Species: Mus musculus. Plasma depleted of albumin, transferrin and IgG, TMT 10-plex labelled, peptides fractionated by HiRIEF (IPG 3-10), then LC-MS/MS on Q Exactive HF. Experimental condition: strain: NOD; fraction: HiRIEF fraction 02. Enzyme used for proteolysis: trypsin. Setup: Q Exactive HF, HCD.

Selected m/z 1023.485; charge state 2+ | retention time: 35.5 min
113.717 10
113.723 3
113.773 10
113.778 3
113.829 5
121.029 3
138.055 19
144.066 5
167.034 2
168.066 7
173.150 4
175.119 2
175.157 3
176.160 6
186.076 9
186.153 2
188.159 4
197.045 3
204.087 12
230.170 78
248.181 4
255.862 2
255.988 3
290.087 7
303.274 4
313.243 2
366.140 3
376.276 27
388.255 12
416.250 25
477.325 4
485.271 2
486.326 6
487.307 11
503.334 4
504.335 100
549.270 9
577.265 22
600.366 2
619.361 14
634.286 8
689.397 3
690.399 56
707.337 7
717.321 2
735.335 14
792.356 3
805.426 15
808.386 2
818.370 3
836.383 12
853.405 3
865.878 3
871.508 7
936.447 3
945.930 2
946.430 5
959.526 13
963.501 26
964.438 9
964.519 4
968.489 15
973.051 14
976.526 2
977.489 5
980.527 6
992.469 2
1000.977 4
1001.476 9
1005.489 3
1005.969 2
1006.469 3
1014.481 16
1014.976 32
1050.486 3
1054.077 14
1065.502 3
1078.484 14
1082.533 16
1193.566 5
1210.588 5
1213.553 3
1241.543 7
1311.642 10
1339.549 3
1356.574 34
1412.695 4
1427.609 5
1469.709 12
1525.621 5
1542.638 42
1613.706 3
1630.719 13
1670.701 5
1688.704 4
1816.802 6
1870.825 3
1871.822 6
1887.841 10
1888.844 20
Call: unassigned